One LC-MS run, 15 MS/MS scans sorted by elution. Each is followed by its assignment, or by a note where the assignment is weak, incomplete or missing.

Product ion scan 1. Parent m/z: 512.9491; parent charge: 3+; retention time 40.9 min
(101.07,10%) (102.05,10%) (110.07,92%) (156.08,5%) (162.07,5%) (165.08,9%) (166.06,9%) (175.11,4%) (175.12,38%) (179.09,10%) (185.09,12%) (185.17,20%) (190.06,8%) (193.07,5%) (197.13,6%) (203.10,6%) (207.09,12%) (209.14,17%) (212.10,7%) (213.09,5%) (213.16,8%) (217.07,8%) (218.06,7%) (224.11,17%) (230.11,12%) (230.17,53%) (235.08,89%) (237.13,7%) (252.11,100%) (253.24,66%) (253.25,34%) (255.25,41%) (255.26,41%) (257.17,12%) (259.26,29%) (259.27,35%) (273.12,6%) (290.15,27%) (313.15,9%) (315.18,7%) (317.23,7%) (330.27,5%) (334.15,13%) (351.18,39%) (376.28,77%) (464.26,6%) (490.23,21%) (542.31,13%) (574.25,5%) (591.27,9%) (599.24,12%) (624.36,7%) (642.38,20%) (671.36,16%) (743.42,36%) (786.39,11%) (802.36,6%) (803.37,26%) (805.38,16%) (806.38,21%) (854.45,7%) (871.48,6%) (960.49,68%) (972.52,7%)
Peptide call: NHVITTQTEHK(tmt)
Confidence: 99%
Runners-up: none close
Matched intensity: 44%
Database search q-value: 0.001
Order not shown by the fragments: N1-H2
Peak assignments: 376.28: y1 | 257.17: y2^2+ | 642.38: y3 | 743.42: y4 | 871.48: y5 | 252.11: b2 | 351.18: b3 | 464.26: b4 | 624.36: y3-H2O | 854.45: y5-NH3 | 235.08: b2-NH3 | 334.15: b3-NH3 | 224.11: a2 | 101.07: immonium Q | 102.05: immonium E | 110.07: immonium H | 230.17: whole tag

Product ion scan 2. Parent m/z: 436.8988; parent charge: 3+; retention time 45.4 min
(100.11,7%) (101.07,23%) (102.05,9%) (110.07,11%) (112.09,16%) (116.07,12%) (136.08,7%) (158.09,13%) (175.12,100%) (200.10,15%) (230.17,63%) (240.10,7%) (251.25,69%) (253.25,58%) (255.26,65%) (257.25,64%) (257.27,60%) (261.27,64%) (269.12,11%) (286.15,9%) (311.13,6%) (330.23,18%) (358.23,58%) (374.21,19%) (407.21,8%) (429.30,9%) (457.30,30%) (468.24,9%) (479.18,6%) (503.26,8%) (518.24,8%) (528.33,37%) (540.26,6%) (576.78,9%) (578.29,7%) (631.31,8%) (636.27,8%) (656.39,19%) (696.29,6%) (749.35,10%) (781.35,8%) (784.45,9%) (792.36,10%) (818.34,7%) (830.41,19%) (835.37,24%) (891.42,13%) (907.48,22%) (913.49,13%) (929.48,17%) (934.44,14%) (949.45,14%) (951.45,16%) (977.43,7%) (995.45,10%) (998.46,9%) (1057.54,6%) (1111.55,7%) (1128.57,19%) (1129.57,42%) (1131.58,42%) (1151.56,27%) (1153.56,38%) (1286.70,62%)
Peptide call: (tmt)-QVAQQEAQR plus a sodium ion in place of a proton (+21.982 Da), site not determined
Confidence: 90%
Runners-up: none close
Peak assignments: 175.12: y1 | 374.21: y3 | 781.35: y6 | 358.23: b1 | 457.30: b2 | 528.33: b3 | 656.39: b4 | 784.45: b5 | 158.09: y1-NH3 | 286.15: y2-NH3 | 636.27: y5-NH3 | 835.37: y7-NH3 | 934.44: y8-NH3 | 330.23: a1 | 429.30: a2 | 101.07: immonium Q | 112.09: immonium R-NH3 | 230.17: whole tag

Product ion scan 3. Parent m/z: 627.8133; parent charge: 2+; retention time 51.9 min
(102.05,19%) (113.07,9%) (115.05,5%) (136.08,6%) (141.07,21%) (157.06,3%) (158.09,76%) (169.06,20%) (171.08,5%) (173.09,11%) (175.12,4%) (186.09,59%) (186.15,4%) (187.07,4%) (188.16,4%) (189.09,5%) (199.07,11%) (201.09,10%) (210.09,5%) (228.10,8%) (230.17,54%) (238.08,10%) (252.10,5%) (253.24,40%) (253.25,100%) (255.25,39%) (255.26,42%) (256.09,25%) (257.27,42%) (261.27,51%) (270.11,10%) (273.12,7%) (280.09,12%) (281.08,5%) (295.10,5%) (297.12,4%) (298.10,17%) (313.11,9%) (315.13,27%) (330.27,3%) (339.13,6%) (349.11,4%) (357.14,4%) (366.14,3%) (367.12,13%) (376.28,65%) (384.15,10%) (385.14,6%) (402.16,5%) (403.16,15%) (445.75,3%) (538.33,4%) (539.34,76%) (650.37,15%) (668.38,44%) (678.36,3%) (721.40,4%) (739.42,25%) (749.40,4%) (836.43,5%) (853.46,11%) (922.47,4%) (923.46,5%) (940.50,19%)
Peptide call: NAESNAEYK(tmt)
Confidence: 99%
Runners-up: none close
Matched intensity: 51%
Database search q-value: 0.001
Order not shown by the fragments: N1-A2
Peak assignments: 376.28: y1 | 539.34: y2 | 668.38: y3 | 739.42: y4 | 853.46: y5 | 940.50: y6 | 186.09: b2 | 315.13: b3 | 402.16: b4 | 650.37: y3-H2O | 836.43: y5-NH3 | 169.06: b2-NH3 | 297.12: b3-H2O | 298.10: b3-NH3 | 384.15: b4-H2O | 385.14: b4-NH3 | 158.09: a2 | 173.09: internal AE-CO | 201.09: internal AE | 273.12: internal SNA | 102.05: immonium E | 136.08: immonium Y | 230.17: whole tag

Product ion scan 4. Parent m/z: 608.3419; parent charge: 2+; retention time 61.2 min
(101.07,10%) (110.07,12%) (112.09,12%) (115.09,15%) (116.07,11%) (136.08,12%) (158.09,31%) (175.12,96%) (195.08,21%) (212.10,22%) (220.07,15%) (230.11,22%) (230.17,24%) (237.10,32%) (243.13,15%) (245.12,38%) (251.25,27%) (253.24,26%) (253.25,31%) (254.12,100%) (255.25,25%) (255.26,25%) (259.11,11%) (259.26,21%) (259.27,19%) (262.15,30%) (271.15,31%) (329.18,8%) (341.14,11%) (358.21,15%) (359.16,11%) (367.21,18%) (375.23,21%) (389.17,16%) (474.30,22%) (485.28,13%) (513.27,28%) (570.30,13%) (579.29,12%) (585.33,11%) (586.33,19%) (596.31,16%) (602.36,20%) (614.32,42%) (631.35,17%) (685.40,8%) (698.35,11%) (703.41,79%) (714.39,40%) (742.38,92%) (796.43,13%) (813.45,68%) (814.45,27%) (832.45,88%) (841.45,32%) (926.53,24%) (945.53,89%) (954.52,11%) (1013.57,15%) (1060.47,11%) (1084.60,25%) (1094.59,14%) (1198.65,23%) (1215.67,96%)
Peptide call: NRLETQVLSR
Confidence: 99%
Runners-up: none close
Matched intensity: 72%
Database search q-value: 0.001
Order not shown by the fragments: N1-R2
Peak assignments: 175.12: y1 | 262.15: y2 | 375.23: y3 | 474.30: y4 | 602.36: y5 | 703.41: y6 | 832.45: y7 | 945.53: y8 | 271.15: b2 | 513.27: b4 | 614.32: b5 | 742.38: b6 | 841.45: b7 | 158.09: y1-NH3 | 245.12: y2-NH3 | 358.21: y3-NH3 | 585.33: y5-NH3 | 685.40: y6-H2O | 814.45: y7-H2O | 1084.60: y9-NH3 | 254.12: b2-NH3 | 367.21: b3-NH3 | 596.31: b5-H2O | 485.28: a4 | 586.33: a5 | 714.39: a6 | 813.45: a7 | 1215.67: p | 212.10: internal TQ-H2O | 230.11: internal TQ | 243.13: internal LE | 329.18: internal TQV | 341.14: internal ETQ-H2O | 359.16: internal ETQ | 101.07: immonium Q | 112.09: immonium R-NH3

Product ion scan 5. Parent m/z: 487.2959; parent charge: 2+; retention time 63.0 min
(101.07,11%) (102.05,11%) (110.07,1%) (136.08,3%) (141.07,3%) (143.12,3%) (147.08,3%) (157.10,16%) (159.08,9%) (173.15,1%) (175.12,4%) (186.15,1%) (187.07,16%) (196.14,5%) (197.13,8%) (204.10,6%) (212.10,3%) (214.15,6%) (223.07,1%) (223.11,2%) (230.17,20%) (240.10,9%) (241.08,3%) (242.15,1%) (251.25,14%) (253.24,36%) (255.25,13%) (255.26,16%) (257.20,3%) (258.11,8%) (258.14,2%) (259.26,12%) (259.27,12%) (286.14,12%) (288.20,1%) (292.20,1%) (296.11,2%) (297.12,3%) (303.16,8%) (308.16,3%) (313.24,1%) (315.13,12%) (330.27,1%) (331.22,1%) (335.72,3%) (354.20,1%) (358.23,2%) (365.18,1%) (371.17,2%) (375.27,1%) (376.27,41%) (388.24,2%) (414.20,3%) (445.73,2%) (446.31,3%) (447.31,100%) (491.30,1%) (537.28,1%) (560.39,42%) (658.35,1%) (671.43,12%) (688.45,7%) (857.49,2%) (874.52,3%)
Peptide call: VGEQIAK(tmt)
Confidence: 99%
Runners-up: none close
Matched intensity: 64%
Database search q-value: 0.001
Order not shown by the fragments: none
Peak assignments: 376.27: y1 | 447.31: y2 | 560.39: y3 | 688.45: y4 | 874.52: y6 | 157.10: b2 | 286.14: b3 | 414.20: b4 | 671.43: y4-NH3 | 857.49: y6-NH3 | 258.14: a3 | 159.08: internal GE-CO | 187.07: internal GE | 214.15: internal QI-CO | 240.10: internal EQ-H2O | 242.15: internal QI | 258.11: internal EQ | 297.12: internal GEQ-H2O | 315.13: internal GEQ | 101.07: immonium Q | 102.05: immonium E | 230.17: whole tag

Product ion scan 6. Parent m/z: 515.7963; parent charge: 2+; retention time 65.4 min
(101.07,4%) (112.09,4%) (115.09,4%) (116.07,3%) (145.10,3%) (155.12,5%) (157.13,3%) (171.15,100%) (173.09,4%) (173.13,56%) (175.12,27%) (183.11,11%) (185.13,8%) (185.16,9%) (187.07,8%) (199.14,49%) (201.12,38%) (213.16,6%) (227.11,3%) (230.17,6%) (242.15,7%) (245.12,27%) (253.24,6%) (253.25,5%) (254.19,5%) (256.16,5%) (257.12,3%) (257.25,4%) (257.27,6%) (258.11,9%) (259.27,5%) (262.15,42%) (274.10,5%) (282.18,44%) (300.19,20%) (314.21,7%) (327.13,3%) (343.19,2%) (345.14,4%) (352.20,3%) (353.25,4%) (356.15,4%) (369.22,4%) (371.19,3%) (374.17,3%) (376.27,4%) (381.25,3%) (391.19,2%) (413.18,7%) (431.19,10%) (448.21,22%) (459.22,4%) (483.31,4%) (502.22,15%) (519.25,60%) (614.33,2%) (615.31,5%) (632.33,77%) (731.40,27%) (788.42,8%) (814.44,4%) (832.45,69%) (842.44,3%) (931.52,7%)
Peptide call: VVTVIAGESR
Confidence: 99%
Runners-up: none close
Matched intensity: 87%
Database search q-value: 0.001
Order not shown by the fragments: none
Peak assignments: 175.12: y1 | 262.15: y2 | 391.19: y3 | 448.21: y4 | 519.25: y5 | 632.33: y6 | 731.40: y7 | 832.45: y8 | 931.52: y9 | 199.14: b2 | 300.19: b3 | 245.12: y2-NH3 | 374.17: y3-NH3 | 431.19: y4-NH3 | 502.22: y5-NH3 | 614.33: y6-H2O | 615.31: y6-NH3 | 814.44: y8-H2O | 282.18: b3-H2O | 381.25: b4-H2O | 171.15: a2 | 157.13: internal IA-CO | 173.13: internal VT-CO | 183.11: internal VT-H2O | 185.13: internal IA | 185.16: internal VI-CO | 187.07: internal GE | 201.12: internal VT | 213.16: internal VI | 242.15: internal IAG | 258.11: internal AGE | 274.10: internal GES | 314.21: internal TVI | 345.14: internal AGES | 371.19: internal IAGE | 112.09: immonium R-NH3

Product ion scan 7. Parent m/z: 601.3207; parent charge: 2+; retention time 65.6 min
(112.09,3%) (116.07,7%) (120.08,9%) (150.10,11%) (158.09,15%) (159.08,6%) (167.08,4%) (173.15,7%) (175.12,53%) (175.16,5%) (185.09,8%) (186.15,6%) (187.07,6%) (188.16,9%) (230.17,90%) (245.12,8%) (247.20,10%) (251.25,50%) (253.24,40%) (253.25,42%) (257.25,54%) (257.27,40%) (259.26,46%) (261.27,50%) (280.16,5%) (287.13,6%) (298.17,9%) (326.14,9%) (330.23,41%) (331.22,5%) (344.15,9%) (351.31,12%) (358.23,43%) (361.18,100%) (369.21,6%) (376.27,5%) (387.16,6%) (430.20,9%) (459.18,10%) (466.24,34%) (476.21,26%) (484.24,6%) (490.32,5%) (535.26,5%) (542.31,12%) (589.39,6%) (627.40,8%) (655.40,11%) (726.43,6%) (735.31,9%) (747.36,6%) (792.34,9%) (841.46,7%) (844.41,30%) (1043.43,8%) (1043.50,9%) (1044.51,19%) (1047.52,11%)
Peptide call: (tmt)-QPSLAN(deam)GER
Confidence: 99%
Runners-up: none close
Matched intensity: 46%
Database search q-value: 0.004
Order not shown by the fragments: G7-E8
Peak assignments: 175.12: y1 | 361.18: y3 | 476.21: y4 | 747.36: y7 | 844.41: y8 | 358.23: b1 | 542.31: b3 | 655.40: b4 | 726.43: b5 | 841.46: b6 | 158.09: y1-NH3 | 287.13: y2-NH3 | 344.15: y3-NH3 | 459.18: y4-NH3 | 330.23: a1 | 627.40: a4 | 280.16: internal PSL-H2O | 298.17: internal PSL | 369.21: internal PSLA | 484.24: internal PSLAN(deam) | 112.09: immonium R-NH3 | 230.17: whole tag

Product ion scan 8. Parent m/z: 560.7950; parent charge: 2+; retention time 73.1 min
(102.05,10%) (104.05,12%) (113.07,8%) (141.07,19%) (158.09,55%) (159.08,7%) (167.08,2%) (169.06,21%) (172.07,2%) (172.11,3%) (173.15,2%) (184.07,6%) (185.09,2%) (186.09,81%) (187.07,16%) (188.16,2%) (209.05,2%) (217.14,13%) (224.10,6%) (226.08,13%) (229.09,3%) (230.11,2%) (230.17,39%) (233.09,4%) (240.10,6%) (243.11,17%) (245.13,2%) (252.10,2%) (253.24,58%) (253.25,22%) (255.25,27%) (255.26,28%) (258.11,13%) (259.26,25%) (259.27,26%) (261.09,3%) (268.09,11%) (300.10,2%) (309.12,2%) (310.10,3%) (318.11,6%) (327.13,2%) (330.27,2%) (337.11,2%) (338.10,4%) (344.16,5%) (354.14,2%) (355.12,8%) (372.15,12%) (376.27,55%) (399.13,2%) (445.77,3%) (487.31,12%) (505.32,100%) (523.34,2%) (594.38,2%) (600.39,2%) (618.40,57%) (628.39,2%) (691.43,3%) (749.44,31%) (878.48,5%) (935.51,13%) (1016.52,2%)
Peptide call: NAGEMIEK(tmt)
Confidence: 99%
Runners-up: none close
Matched intensity: 68%
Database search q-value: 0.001
Order not shown by the fragments: N1-A2
Peak assignments: 376.27: y1 | 505.32: y2 | 618.40: y3 | 749.44: y4 | 878.48: y5 | 935.51: y6 | 186.09: b2 | 243.11: b3 | 372.15: b4 | 487.31: y2-H2O | 600.39: y3-H2O | 169.06: b2-NH3 | 226.08: b3-NH3 | 354.14: b4-H2O | 355.12: b4-NH3 | 158.09: a2 | 344.16: a4 | 159.08: internal GE-CO | 187.07: internal GE | 217.14: internal MI-CO | 233.09: internal EM-CO | 240.10: internal AGE-H2O | 245.13: internal MI | 258.11: internal AGE | 261.09: internal EM | 300.10: internal GEM-H2O | 318.11: internal GEM | 102.05: immonium E | 104.05: immonium M | 230.17: whole tag

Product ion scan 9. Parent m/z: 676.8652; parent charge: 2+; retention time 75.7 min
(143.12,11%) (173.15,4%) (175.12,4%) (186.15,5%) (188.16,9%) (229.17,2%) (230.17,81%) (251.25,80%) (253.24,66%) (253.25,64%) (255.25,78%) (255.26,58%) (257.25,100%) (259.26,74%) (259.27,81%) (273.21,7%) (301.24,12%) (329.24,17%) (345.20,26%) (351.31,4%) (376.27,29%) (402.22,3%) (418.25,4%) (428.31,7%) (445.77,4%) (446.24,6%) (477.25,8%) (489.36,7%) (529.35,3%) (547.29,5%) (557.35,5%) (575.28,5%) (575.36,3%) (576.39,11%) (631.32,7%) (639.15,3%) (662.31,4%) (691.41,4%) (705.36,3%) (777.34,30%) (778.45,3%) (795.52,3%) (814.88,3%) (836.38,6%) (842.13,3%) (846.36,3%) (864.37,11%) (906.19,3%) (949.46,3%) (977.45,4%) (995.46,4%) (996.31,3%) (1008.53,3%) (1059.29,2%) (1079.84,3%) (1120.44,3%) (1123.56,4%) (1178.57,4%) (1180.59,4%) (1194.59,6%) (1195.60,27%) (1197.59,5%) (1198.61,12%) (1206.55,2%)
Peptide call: (tmt)-DTESDSLK(tmt)
Confidence: 90%
Runners-up: none close
Matched intensity: 23%
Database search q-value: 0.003
Cleavage: one end was not made by the enzyme
Order not shown by the fragments: none
Peak assignments: 376.27: y1 | 489.36: y2 | 576.39: y3 | 691.41: y4 | 778.45: y5 | 1008.53: y7 | 345.20: b1 | 446.24: b2 | 575.28: b3 | 662.31: b4 | 777.34: b5 | 864.37: b6 | 977.45: b7 | 846.36: b6-H2O | 418.25: a2 | 547.29: a3 | 836.38: a6 | 230.17: whole tag

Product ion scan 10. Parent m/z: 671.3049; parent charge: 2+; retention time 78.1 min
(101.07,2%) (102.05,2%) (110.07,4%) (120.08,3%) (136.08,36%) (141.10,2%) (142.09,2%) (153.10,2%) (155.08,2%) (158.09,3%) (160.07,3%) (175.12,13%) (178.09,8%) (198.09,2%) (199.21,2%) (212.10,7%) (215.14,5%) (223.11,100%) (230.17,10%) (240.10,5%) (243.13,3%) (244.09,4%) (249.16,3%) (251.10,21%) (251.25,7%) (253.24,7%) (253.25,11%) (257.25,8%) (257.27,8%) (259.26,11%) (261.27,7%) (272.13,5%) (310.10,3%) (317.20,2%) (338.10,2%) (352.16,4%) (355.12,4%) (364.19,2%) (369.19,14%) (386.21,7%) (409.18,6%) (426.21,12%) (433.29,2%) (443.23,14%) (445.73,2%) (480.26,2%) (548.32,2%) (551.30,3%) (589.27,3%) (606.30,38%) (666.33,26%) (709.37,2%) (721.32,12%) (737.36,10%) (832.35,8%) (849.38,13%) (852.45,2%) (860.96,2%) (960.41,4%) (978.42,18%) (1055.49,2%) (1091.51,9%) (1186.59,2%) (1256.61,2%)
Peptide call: SYLEQDYGPNR
Confidence: 99%
Runners-up: none close
Matched intensity: 67%
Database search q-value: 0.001
Order not shown by the fragments: S1-Y2, P9-N10
Peak assignments: 175.12: y1 | 386.21: y3 | 443.23: y4 | 606.30: y5 | 721.32: y6 | 849.38: y7 | 978.42: y8 | 1091.51: y9 | 251.10: b2 | 364.19: b3 | 158.09: y1-NH3 | 272.13: y2-NH3 | 369.19: y3-NH3 | 426.21: y4-NH3 | 589.27: y5-NH3 | 352.16: y6-H2O^2+ | 832.35: y7-NH3 | 960.41: y8-H2O | 223.11: a2 | 155.08: internal GP | 212.10: internal PN | 215.14: internal LE-CO | 243.13: internal LE | 244.09: internal QD | 101.07: immonium Q | 102.05: immonium E | 136.08: immonium Y

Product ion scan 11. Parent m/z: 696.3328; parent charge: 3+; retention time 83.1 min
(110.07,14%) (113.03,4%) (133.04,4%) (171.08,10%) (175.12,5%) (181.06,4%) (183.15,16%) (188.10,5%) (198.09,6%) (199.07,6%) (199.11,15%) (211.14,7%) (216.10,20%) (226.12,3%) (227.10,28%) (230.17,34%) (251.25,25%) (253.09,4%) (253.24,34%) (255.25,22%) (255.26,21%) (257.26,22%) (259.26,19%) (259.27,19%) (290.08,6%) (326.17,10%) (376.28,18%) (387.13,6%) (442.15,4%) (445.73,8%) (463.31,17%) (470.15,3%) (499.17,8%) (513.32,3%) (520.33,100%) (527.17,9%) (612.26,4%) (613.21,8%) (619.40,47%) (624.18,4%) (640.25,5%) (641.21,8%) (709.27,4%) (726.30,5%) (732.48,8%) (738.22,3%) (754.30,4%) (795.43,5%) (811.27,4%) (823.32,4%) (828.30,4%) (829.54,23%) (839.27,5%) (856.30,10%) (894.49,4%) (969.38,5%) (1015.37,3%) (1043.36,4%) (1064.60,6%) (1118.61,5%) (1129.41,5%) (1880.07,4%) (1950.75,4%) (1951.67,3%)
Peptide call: TNNGGC(cam)DHIC(cam)EPLVGSK(tmt)
Confidence: 99%
Runners-up: none close
Matched intensity: 57%
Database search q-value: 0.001
Order not shown by the fragments: T1-N2, N3-H8
Peak assignments: 376.28: y1 | 463.31: y2 | 520.33: y3 | 619.40: y4 | 732.48: y5 | 829.54: y6 | 1118.61: y8 | 216.10: b2 | 856.30: b8 | 969.38: b9 | 1129.41: b10 | 198.09: b2-H2O | 199.07: b2-NH3 | 839.27: b8-NH3 | 188.10: a2 | 828.30: a8 | 183.15: internal PL-CO | 199.11: internal EP-CO | 211.14: internal PL | 227.10: internal EP | 253.09: internal DH | 290.08: internal C(cam)E | 387.13: internal C(cam)EP | 470.15: internal GC(cam)DH | 110.07: immonium H | 133.04: immonium C(cam) | 230.17: whole tag

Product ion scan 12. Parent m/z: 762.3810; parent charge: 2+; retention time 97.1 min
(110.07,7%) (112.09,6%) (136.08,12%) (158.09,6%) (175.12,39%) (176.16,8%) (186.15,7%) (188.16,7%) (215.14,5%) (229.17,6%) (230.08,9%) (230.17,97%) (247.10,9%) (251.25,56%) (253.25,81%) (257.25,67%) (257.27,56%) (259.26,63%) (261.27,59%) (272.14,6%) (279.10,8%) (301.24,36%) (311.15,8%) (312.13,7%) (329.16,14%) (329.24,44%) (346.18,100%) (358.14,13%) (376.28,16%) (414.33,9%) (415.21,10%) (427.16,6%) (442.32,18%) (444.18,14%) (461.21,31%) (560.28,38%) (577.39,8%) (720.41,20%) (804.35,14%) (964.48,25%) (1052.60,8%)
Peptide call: (tmt)-VIYDEDVN(deam)GNR
Confidence: 99%
Runners-up: none close
Matched intensity: 52%
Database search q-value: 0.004
Order not shown by the fragments: Y3-D4, E5-D6, G9-N10
Peak assignments: 175.12: y1 | 346.18: y3 | 461.21: y4 | 560.28: y5 | 804.35: y7 | 329.24: b1 | 442.32: b2 | 720.41: b4 | 964.48: b6 | 158.09: y1-NH3 | 272.14: y2-NH3 | 329.16: y3-NH3 | 444.18: y4-NH3 | 301.24: a1 | 414.33: a2 | 577.39: a3 | 279.10: internal YD | 112.09: immonium R-NH3 | 136.08: immonium Y | 230.17: whole tag

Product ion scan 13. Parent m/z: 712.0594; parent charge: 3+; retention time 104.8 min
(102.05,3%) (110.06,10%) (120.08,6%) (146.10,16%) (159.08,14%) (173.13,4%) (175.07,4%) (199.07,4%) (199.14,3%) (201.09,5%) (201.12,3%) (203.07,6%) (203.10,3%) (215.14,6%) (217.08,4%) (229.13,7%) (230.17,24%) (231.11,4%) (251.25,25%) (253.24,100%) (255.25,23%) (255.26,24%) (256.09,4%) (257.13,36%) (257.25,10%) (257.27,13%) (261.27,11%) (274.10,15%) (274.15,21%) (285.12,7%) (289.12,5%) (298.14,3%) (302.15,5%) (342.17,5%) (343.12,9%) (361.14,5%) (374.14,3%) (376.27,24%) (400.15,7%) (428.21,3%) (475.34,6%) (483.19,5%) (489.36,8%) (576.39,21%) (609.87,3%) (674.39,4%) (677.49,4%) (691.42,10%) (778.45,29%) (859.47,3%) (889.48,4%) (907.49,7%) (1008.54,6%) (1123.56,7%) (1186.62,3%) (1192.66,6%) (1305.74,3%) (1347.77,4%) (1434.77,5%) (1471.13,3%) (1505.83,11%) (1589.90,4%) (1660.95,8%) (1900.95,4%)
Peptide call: SADSLAEIEEQEK(tmt)VK(tmt)
Confidence: 99%
Runners-up: none close
Matched intensity: 20%
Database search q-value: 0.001
Order not shown by the fragments: S1-A2, E7-I8, E10-K13
Peak assignments: 376.27: y1 | 475.34: y2 | 609.87: y6^2+ | 1347.77: y7 | 674.39: y7^2+ | 1589.90: y9 | 1660.95: y10 | 159.08: b2 | 274.10: b3 | 361.14: b4 | 256.09: b3-H2O | 343.12: b4-H2O | 102.05: immonium E | 230.17: whole tag

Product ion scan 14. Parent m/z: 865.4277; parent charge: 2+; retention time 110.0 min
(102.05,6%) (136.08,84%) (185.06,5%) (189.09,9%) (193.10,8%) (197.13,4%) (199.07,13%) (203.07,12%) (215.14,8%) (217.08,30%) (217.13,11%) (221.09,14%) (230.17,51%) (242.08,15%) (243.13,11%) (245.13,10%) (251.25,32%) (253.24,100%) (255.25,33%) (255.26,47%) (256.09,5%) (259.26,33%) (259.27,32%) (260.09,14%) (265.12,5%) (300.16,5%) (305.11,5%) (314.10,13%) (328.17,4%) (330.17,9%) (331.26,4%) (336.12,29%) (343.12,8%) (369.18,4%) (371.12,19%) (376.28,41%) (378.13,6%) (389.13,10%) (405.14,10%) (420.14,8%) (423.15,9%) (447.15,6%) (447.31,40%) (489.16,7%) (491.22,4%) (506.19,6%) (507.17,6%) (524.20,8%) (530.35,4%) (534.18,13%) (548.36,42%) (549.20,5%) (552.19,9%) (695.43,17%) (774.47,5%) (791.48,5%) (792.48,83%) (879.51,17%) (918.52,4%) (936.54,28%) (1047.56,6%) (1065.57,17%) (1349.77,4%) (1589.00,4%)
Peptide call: YGDSEIEGSPFTAK(tmt)
Confidence: 99%
Runners-up: none close
Matched intensity: 63%
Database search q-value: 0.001
Order not shown by the fragments: Y1-G2
Peak assignments: 376.28: y1 | 447.31: y2 | 548.36: y3 | 695.43: y4 | 792.48: y5 | 879.51: y6 | 936.54: y7 | 1065.57: y8 | 221.09: b2 | 336.12: b3 | 423.15: b4 | 552.19: b5 | 530.35: y3-H2O | 774.47: y5-H2O | 918.52: y7-H2O | 405.14: b4-H2O | 534.18: b5-H2O | 193.10: a2 | 524.20: a5 | 185.06: internal DS-H2O | 189.09: internal SE-CO | 199.07: internal SE-H2O | 203.07: internal DS | 215.14: internal EI-CO | 217.08: internal SE | 217.13: internal PF-CO | 242.08: internal GDS-H2O | 243.13: internal EI | 245.13: internal PF | 260.09: internal GDS | 300.16: internal IEG | 330.17: internal SEI | 389.13: internal GDSE | 102.05: immonium E | 136.08: immonium Y | 230.17: whole tag

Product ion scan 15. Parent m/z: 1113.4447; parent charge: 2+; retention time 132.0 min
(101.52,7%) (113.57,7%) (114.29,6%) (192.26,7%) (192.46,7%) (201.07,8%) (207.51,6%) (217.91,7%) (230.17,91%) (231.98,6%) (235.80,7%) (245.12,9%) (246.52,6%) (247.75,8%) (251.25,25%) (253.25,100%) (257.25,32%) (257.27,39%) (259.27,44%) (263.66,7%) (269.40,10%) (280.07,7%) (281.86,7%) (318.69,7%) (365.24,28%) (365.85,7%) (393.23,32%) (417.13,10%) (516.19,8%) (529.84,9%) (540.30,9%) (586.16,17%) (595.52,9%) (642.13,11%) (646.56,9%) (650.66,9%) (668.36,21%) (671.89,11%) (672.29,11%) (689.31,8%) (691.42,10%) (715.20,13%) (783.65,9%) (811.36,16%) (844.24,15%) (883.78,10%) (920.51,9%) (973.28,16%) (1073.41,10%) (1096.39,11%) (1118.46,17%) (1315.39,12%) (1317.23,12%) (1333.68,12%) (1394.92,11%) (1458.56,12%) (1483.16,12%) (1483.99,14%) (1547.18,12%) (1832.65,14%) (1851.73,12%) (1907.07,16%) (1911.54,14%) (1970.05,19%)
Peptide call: (tmt)-YFQINNEDEEEEDGDE with a sodium ion in place of a proton (+21.982 Da) (unlocalised)
Confidence: 40%
Runners-up: none close
Peak assignments: 586.16: y5 | 715.20: y6 | 844.24: y7 | 973.28: y8 | 393.23: b1 | 540.30: b2 | 668.36: b3 | 365.24: a1 | 230.17: whole tag

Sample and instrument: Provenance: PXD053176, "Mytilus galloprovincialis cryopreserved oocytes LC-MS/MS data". The origin of the sample is Mytilus galloprovincialis. The sample: material: oocytes; multiplexed conditions: seawater control, DMSO 1.5 M, ethylene glycol 1.5 M, each cryoprotectant with flash freezing or monitored slow freezing; fraction: 1. The protein sample was treated with trypsin for digestion. Note that the instrument was LTQ Orbitrap Elite.